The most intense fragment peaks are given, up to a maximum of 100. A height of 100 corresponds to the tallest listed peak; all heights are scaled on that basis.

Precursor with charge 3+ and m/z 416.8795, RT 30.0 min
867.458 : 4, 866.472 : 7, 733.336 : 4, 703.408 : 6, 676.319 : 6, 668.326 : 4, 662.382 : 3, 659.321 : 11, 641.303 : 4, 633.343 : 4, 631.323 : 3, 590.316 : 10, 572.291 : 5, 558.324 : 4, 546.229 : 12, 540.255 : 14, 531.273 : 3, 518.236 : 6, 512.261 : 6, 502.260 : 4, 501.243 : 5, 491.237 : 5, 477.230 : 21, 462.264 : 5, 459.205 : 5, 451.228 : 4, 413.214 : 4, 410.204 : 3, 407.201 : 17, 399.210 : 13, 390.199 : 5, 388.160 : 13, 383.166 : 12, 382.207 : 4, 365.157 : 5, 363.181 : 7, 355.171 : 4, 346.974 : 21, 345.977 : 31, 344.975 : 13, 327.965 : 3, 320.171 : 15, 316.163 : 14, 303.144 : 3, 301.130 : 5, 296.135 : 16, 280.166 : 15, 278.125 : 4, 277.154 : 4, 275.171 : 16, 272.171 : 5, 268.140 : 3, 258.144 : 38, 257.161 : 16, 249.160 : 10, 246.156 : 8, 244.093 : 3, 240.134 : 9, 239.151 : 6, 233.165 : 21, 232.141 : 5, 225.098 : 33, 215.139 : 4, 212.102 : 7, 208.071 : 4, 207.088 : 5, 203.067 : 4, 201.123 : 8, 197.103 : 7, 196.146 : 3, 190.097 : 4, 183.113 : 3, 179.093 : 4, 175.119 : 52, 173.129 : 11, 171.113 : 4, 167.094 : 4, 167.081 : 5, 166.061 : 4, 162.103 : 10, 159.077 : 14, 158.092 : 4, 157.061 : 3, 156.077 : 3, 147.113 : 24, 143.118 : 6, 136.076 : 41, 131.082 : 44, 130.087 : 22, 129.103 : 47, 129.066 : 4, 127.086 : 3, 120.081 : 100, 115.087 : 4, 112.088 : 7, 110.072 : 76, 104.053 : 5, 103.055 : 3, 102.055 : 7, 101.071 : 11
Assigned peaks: 147.113 [y1 +K] | 275.171 [y2 +Q] | 390.199 [y3 +D] | 477.230 [y4 +S] | 590.316 [y5 +L] | 703.408 [y6 +L] | 866.472 [y7 +Y] | 502.260 [y8²⁺ +H] | 159.077 [b2 +SA] | 383.166 [b4 +SH] | 546.229 [b5 +Y] | 659.321 [b6 +L] | 129.103 [y1-H2O] | 130.087 [y1-NH3] | 257.161 [y2-H2O] | 258.144 [y2-NH3] | 572.291 [y10-H2O²⁺] | 365.157 [b4-H2O] | 641.303 [b6-H2O] | 131.082 [a2] | 355.171 [a4] | 518.236 [a5] | 631.323 [a6] | 278.125 [internal-ASH-H2O] | 296.135 [internal-ASH] | 388.160 [internal-SHY] | 501.243 [internal-SHYL] | 101.071 [imm. Q] | 110.072 [imm. H] | 136.076 [imm. Y]
Peptide call: SASHYLLSDQK (confidence 0.99)
Formula: C54H85N15O19; Mass error: +1.6 ppm; Share of listed intensity explained: 44%; Neutral mass: 1247.617 Da; Stretches of unproven order: S1-A2

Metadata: Digested with trypsin. Instrument: Q Exactive HF (fragmentation by HCD).